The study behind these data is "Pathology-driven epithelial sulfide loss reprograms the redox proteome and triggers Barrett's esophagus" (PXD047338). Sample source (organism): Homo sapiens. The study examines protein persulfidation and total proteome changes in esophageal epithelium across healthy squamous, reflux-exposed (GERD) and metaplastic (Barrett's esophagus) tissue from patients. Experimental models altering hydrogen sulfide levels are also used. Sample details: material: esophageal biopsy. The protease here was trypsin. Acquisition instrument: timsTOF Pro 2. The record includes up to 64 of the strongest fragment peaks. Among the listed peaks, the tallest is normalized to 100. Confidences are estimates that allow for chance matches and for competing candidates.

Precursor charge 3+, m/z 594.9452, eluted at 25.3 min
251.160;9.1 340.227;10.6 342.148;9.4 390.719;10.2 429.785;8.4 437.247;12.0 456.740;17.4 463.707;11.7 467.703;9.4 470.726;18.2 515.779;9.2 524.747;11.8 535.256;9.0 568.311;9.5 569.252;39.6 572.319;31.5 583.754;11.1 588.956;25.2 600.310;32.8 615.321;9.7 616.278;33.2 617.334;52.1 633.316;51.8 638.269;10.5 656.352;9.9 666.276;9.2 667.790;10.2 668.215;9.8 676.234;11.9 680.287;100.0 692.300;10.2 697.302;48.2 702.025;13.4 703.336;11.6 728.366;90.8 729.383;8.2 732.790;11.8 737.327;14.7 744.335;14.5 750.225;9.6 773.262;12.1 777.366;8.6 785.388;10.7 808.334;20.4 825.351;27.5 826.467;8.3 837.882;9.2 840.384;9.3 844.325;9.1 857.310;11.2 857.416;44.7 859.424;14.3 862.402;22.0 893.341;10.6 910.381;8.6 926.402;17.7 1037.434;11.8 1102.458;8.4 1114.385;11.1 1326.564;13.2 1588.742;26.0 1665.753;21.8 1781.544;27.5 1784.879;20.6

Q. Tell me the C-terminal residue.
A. K = lysine.

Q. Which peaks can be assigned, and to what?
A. {"y(4)": 569.252, "y(5) +Q": 697.302, "y(6) +Q": 825.351, "y(7) +T": 926.402, "y(7) 2+": 463.707, "b(4)": 437.247, "b(5) +Y": 600.310, "b(6) +Q": 728.366, "b(7) +E": 857.416, "y(5)-NH3": 680.287, "y(6)-NH3": 808.334, "y(7)-CH4SO": 862.402, "y(8)-H2O": 1037.434, "y(9)-NH3 2+": 583.754, "b(7)-NH3": 840.384, "b(8)-H2O 2+": 470.726, "b(9)-NH3 2+": 535.256, "a(5)": 572.319}

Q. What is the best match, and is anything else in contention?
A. IHVSYQETQQM[Oxidation]QM[Oxidation]K - near certain

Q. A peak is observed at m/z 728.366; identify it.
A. The peak at m/z 728.366 comes from b(6), that is, the first 6 residues (IHVSYQ), charge 1+.